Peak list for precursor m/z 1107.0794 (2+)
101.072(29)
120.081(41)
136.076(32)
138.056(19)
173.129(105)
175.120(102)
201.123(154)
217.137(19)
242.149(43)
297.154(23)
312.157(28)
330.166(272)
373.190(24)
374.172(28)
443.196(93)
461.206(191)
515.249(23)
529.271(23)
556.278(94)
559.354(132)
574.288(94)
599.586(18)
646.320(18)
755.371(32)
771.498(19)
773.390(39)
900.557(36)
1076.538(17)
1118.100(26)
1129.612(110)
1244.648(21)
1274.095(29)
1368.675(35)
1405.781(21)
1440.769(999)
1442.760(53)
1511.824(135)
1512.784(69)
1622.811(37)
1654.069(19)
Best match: SIEMLQAPVDNDELVGTLLR, firm, 99%
Modifications: none
Calculated monoisotopic mass: 2212.1409 Da
Precursor error: +1.5 ppm
Share of listed intensity explained: 86%
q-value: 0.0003
Protein match: Tb-292 membrane associated protein (Tb03.5L5.760, Q580S2)
Position in protein: 2359-2378
Precursor neutral mass: 2212.144 Da
Order not fixed by the main ion series: S1-I2, P8-V9, N11-D12, L14-V15, G16-L19
Labelled peaks:
y13: 1440.769
b3: 330.166
b4: 461.206
b2: 201.123
y14: 1511.824
y5: 559.354
y10: 1129.612
a2: 173.129
y1: 175.120
b5: 574.288
b5-18: 556.278
b4-18: 443.196
internal LQ: 242.149
b7: 773.390
y15-17: 1622.811
y8: 900.557
b7-18: 755.371
immonium Q: 101.072
b3-18: 312.157
internal IEM: 374.172
internal MLQ: 373.190
internal QAP: 297.154
y11: 1244.648
y7: 771.498

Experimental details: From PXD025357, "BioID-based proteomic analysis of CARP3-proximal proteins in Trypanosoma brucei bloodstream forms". The sample comes from Trypanosoma brucei. Sample conditions: material: cells; time: bloodstream form. Proteins were digested with trypsin. What were the spectra measured on? Q Exactive. The software merged each recognised isotope cluster into one peak at charge 1.